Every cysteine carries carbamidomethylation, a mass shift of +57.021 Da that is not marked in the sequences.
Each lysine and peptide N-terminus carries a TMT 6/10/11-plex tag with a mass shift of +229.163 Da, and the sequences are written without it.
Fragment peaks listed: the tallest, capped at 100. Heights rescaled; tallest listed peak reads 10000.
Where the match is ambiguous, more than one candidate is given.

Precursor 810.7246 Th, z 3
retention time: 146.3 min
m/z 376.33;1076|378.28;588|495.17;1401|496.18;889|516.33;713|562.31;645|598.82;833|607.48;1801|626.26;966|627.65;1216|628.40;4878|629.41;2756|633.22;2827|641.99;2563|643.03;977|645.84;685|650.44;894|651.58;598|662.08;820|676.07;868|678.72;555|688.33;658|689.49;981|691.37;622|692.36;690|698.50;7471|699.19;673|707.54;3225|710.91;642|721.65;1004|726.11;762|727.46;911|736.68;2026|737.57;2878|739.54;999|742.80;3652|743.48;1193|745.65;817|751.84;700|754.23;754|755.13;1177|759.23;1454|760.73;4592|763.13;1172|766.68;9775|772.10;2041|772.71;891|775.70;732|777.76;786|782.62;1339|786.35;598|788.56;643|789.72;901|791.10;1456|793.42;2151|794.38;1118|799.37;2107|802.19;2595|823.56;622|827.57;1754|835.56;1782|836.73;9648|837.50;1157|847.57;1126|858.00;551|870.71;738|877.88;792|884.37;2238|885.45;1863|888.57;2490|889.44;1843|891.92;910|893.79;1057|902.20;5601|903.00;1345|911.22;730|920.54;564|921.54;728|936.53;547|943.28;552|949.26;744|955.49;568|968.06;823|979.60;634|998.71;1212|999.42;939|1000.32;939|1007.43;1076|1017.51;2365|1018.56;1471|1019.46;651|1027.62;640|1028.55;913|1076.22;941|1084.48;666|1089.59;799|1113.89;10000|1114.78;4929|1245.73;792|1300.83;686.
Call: DIETFYNTSIEEMPLNVAD, highly likely, 90%
Share of listed intensity explained: 36%
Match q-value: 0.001
Protein match: Eukaryotic initiation factor 4A-I (EIF4A1, P60842)
Measured neutral mass: 2429.152 Da
Residues the ladder does not order: D1-T4, Y6-I10, P14-L15, N16-V17, A18-D19
Marked peaks:
y(6)	628.40
y(7)	759.23
y(8)	888.57
y(9)	1017.51
b(4)	688.33
b(5)	835.56
b(10)^2	707.54
b(11)^2	772.10
b(12)^2	836.73
b(13)^2	902.20
b(15)^2	1007.43
b(17)^2	1113.89
b(9)-18^2	641.99
b(10)-18^2	698.50
b(11)-18^2	763.13
b(12)-18^2	827.57
y(9) iso1	1018.56

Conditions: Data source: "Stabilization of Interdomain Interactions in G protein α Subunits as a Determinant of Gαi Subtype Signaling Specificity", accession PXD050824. Organism of origin: Homo sapiens. The protease here was trypsin. The measurements used Orbitrap Fusion as the mass spectrometer and CID for fragmentation. Fragment tolerance: 0.5 m/z.